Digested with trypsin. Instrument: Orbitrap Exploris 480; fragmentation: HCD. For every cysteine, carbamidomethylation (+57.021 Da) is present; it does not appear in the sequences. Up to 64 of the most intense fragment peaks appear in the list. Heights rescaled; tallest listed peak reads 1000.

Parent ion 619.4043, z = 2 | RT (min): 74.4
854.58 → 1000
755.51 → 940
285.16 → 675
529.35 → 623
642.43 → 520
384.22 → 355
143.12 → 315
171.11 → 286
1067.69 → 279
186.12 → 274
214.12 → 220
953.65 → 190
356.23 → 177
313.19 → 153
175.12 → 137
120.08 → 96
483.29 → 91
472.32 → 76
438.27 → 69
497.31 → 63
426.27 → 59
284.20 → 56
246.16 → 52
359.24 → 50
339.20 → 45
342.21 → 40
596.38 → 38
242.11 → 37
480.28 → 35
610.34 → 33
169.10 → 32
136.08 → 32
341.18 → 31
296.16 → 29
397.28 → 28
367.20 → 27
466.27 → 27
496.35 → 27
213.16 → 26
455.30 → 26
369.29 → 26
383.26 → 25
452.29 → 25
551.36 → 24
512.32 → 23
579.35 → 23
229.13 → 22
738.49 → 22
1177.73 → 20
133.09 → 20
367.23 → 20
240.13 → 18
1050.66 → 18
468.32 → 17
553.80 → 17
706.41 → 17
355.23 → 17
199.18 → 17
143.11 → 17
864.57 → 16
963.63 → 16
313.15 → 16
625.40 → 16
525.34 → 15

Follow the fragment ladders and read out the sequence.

Precursor at m/z 619.4043 and 2+, hence neutral mass 1236.794 Da.

From the C-terminus, the y series, with water plus one proton (19.018) as its origin:
y1 175.12: +156.10 = R
y2 246.16: +71.04 = A
y3 359.24: +113.08 = L/I
y4 472.32: +113.08 = L/I
y5 529.35: +57.03 = G
y6 642.43: +113.08 = L/I
y7 755.51: +113.08 = L/I
y8 854.58: +99.07 = V
y9 953.65: +99.07 = V
y10 1067.69: +114.04 = N
Last y ion to MH+: 170.11 = a gap that could be A + V, or G + L/I

b series, read from the N-terminus, beginning at a proton (1.007):
b2 171.11: +170.10 = a gap that could be A + V, or G + L/I
b3 285.16: +114.05 = N
b4 384.22: +99.06 = V
b5 483.29: +99.07 = V
b6 596.38: +113.09 = L/I

That gives [gap 170.10]NVVLLGLLAR; these steps do not settle the rest. Any L could be I.

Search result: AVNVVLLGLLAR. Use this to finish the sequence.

170.10: AV, 170.106 by calculation
The whole peptide comes to 1236.792 Da, against 1236.794 measured.

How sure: 0.99
Fragment matches:
143.12  a2
171.11  b2
175.12  y1
186.12  VN-CO internal
213.16  VL internal
214.12  VN internal
229.13  y2-NH3
246.16  y2
284.20  LLG internal
285.16  b3
313.19  VNV internal
342.21  y3-NH3
355.23  GLLA internal
356.23  a4
359.24  y3
367.20  b4-NH3
383.26  VLLG internal
384.22  b4
397.28  LLGL internal
426.27  NVVL internal
455.30  y4-NH3
466.27  b5-NH3
472.32  y4
483.29  b5
512.32  y5-NH3
529.35  y5
579.35  b6-NH3
596.38  b6
625.40  y6-NH3
642.43  y6
738.49  y7-NH3
755.51  y7
854.58  y8
953.65  y9
1050.66  y10-NH3
1067.69  y10